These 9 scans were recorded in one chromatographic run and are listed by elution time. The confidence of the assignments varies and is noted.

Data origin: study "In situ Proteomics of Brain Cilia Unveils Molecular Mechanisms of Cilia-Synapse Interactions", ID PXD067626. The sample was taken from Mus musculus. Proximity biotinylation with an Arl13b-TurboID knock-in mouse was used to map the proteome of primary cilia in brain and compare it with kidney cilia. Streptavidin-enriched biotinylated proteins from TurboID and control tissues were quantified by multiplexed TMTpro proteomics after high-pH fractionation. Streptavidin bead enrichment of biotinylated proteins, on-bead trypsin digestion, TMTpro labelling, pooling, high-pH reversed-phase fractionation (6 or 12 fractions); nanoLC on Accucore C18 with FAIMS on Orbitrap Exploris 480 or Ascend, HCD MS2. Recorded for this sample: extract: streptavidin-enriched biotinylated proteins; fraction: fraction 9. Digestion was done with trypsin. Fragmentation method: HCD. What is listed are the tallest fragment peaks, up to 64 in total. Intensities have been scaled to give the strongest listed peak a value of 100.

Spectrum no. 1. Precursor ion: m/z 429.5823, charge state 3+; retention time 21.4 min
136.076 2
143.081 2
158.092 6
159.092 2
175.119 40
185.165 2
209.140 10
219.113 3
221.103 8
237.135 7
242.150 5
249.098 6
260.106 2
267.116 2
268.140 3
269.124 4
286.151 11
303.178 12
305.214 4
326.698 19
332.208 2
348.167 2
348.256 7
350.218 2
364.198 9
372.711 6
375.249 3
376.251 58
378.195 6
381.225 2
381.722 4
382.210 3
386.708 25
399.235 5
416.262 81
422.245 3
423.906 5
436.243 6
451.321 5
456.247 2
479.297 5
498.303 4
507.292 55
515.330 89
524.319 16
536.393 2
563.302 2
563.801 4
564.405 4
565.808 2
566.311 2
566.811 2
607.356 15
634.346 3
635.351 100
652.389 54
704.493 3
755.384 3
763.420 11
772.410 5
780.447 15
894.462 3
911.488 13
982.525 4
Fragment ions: 175.119 y1; 303.178 y2; 416.262 y3; 515.330 y4; 652.389 y5; 326.698 y5++; 780.447 y6; 911.488 y7; 456.247 y7++; 376.251 b1; 507.292 b2; 635.351 b3; 772.410 b4; 386.708 b4++; 436.243 b5++; 158.092 y1-NH3; 286.151 y2-NH3; 399.235 y3-NH3; 498.303 y4-NH3; 763.420 y6-NH3; 382.210 y6-NH3++; 894.462 y7-NH3; 755.384 b4-NH3; 378.195 b4-NH3++; 348.256 a1; 479.297 a2; 607.356 a3; 423.906 p-NH3+++; 209.140 internal HV-CO; 237.135 internal HV; 242.150 internal LQ; 260.106 internal MQ; 350.218 internal HVL; 305.214 whole tag
Candidate: [TMTpro]-AMQHVLQR 99%
Modifications: a TMTpro tag on the N-terminus

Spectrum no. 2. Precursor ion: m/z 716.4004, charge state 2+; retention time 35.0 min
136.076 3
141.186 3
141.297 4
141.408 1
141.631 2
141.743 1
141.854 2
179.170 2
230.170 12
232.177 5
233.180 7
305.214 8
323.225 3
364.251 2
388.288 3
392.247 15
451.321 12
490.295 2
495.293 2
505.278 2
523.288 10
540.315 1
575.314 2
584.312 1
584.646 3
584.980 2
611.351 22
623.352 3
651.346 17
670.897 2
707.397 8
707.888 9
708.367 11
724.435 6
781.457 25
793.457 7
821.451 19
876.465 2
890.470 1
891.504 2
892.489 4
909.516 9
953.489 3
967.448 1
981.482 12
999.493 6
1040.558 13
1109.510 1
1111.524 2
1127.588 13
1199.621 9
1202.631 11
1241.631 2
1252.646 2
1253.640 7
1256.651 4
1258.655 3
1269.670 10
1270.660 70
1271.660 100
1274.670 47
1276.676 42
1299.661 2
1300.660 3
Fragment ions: 451.321 y1; 611.351 y2; 724.435 y3; 781.457 y4; 909.516 y5; 1040.558 y6; 392.247 b1; 523.288 b2; 651.346 b3; 708.367 b4; 821.451 b5; 981.482 b6; 892.489 y5-NH3; 505.278 b2-H2O; 364.251 a1; 495.293 a2; 623.352 a3; 793.457 a5; 953.489 a6; 707.397 p-H2O++; 707.888 p-NH3++; 305.214 whole tag
Candidate: [TMTpro]-SMQGLC[Carbamidomethyl]K[TMTpro] 99%
Modifications: a TMTpro tag on the N-terminus, carbamidomethylation on C6 and a TMTpro tag on K7

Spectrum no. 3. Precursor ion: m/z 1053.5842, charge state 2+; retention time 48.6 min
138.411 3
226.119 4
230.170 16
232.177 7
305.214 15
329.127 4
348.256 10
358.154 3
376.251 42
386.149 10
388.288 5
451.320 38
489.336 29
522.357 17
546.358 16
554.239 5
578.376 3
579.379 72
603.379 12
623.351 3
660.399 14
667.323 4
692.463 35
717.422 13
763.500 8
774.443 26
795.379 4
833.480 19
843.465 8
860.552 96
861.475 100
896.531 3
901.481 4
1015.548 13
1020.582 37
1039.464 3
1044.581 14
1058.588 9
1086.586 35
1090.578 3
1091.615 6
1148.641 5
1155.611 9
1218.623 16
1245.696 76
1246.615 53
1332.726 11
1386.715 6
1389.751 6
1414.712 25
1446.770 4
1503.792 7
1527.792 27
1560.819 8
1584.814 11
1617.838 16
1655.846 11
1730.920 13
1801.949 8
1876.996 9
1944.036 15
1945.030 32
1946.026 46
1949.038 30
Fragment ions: 451.320 y1; 522.357 y2; 579.379 y3; 692.463 y4; 763.500 y5; 860.552 y6; 1020.582 y7; 1091.615 y8; 1148.641 y9; 1245.696 y10; 623.351 y10++; 1332.726 y11; 1389.751 y12; 1446.770 y13; 1503.792 y14; 1560.819 y15; 1617.838 y16; 1730.920 y17; 376.251 b1; 489.336 b2; 546.358 b3; 603.379 b4; 660.399 b5; 717.422 b6; 774.443 b7; 861.475 b8; 1015.548 b10; 1086.586 b11; 1246.615 b12; 1414.712 b14; 1527.792 b15; 1584.814 b16; 1655.846 b17; 843.465 b8-H2O; 348.256 a1; 833.480 a8; 1058.588 a11; 1218.623 a12; 1386.715 a14; 1044.581 p-H2O++; 226.119 internal PGA; 329.127 internal AC[Carbamidomethyl]P; 386.149 internal PGAC[Carbamidomethyl]; 554.239 internal PGAC[Carbamidomethyl]PA; 305.214 whole tag
Candidate: [TMTpro]-ALGGGGGSPGAC[Carbamidomethyl]PALGAK[TMTpro] 99%
Modifications: a TMTpro tag on the N-terminus, carbamidomethylation on C12 and a TMTpro tag on K18

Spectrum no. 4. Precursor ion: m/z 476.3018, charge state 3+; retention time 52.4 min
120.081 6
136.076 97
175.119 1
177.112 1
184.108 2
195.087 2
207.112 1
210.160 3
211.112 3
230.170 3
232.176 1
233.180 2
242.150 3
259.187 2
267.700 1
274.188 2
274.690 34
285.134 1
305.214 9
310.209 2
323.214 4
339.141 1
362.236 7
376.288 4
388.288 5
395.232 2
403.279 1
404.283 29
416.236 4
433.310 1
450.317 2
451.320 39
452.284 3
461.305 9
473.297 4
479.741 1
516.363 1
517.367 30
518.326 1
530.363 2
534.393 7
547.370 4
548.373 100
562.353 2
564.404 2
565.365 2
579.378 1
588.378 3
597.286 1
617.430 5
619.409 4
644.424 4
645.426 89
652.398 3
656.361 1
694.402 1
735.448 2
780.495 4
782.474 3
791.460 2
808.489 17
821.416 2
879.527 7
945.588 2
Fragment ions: 451.320 y1; 548.373 y2; 274.690 y2++; 619.409 y3; 310.209 y3++; 782.474 y4; 404.283 b1; 517.367 b2; 645.426 b3; 808.489 b4; 879.527 b5; 433.310 y1-H2O; 530.363 y2-H2O; 791.460 b4-NH3; 376.288 a1; 617.430 a3; 780.495 a4; 242.150 internal LQ; 136.076 Imm-Y; 305.214 whole tag
Candidate: [TMTpro]-VLQYAPK[TMTpro] 99%
Modifications: a TMTpro tag on the N-terminus and a TMTpro tag on K7

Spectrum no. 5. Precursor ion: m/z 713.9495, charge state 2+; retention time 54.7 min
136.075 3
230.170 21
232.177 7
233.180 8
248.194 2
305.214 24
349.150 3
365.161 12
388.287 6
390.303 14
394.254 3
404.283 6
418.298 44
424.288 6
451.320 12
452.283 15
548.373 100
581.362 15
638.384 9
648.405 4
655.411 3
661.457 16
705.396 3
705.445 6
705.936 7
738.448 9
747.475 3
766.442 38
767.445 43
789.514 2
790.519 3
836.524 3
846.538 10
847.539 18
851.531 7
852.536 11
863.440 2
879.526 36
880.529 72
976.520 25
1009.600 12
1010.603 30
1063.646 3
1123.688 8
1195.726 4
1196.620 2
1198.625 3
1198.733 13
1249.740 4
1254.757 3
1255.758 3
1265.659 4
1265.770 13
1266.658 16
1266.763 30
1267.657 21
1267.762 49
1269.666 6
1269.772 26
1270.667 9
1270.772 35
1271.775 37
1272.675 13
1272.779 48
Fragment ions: 451.320 y1; 548.373 y2; 661.457 y3; 789.514 y4; 846.538 y5; 1009.600 y6; 418.298 b1; 581.362 b2; 638.384 b3; 766.442 b4; 879.526 b5; 390.303 a1; 738.448 a4; 851.531 a5; 349.150 internal YGQ; 136.075 Imm-Y; 305.214 whole tag
Candidate: [TMTpro]-LYGQLPK[TMTpro] 99%
Modifications: a TMTpro tag on the N-terminus and a TMTpro tag on K7

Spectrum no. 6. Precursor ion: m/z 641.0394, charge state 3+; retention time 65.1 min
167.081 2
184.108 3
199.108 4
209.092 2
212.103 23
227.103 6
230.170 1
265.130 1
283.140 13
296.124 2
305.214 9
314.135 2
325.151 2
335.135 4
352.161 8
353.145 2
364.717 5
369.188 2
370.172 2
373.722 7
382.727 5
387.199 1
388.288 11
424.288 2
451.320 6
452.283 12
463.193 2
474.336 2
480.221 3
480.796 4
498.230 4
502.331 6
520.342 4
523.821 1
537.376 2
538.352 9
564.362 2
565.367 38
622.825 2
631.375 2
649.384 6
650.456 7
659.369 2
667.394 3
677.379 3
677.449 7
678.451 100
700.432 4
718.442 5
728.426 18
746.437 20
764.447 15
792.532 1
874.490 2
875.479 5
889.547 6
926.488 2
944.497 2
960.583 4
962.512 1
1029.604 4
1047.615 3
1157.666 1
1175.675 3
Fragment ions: no assignments
Candidate: unassigned

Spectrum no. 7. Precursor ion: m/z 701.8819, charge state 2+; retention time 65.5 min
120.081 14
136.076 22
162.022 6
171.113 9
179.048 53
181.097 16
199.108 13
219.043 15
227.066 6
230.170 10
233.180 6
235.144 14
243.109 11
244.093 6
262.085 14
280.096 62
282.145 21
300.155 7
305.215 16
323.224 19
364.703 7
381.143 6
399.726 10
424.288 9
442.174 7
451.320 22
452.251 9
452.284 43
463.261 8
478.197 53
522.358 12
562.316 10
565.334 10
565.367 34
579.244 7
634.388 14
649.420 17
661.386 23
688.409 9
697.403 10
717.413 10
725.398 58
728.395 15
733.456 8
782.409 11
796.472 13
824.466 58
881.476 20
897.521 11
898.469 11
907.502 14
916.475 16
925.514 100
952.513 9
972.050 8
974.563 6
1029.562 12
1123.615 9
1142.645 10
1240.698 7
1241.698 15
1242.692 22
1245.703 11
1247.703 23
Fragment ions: 452.251 b1; 565.334 b2; 728.395 b3; 916.475 b5; 1029.562 b6; 1142.645 b7; 243.109 y2-H2O; 244.093 y2-NH3; 898.469 b5-H2O; 136.076 Imm-Y; 305.215 whole tag
Candidate: [TMTpro]-M[Oxidation]IYSTLLQN 80%; alternatively other 20%

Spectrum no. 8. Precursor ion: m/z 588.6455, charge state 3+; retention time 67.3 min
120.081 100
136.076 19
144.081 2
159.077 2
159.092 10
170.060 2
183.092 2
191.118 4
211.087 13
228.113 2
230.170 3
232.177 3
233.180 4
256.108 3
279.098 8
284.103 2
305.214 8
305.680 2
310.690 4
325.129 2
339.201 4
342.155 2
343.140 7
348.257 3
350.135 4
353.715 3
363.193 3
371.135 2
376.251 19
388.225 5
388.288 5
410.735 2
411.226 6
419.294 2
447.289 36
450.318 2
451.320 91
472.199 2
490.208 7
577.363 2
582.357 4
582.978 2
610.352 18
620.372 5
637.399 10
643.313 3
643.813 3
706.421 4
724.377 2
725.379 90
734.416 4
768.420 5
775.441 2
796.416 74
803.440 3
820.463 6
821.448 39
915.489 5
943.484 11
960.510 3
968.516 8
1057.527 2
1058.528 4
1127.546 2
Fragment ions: 451.320 y1; 637.399 y2; 821.448 y4; 411.226 y4++; 968.516 y5; 376.251 b1; 447.289 b2; 610.352 b3; 725.379 b4; 796.416 b5; 943.484 b6; 620.372 y2-NH3; 310.690 y2-NH3++; 706.421 y3-H2O; 353.715 y3-H2O++; 803.440 y4-H2O; 348.257 a1; 419.294 a2; 582.357 a3; 768.420 a5; 915.489 a6; 279.098 internal YD; 350.135 internal AYD; 371.135 internal N[Ammonia-loss]SW; 120.081 Imm-F; 136.076 Imm-Y; 159.092 Imm-W; 305.214 whole tag
Candidate: [TMTpro]-AAYDAFN[Ammonia-loss]SWK[TMTpro] 70%; alternatively other 30%

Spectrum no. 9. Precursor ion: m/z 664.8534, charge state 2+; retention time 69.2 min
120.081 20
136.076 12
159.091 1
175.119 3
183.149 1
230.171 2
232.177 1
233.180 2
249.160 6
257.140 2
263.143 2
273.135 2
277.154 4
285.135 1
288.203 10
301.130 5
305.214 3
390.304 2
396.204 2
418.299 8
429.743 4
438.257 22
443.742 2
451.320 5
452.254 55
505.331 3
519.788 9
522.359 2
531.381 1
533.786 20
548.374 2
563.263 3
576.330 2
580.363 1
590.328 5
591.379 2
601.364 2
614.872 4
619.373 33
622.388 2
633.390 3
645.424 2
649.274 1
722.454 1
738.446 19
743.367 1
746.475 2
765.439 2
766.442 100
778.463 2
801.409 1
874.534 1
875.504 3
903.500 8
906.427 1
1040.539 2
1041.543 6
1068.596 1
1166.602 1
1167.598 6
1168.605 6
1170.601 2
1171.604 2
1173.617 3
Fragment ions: 263.143 y2; 563.263 y4; 418.299 b1; 505.331 b2; 619.373 b3; 766.442 b4; 903.500 b5; 452.254 b5++; 533.786 b6++; 590.328 b7++; 601.364 b3-H2O; 443.742 b5-NH3++; 390.304 a1; 591.379 a3; 738.446 a4; 875.504 a5; 249.160 internal YL-CO; 257.140 internal FH-CO; 273.135 internal HY-CO; 277.154 internal YL; 285.135 internal FH; 301.130 internal HY; 120.081 Imm-F; 136.076 Imm-Y; 305.214 whole tag
Candidate: [TMTpro]-ISNFHYLM 99%
Modifications: a TMTpro tag on the N-terminus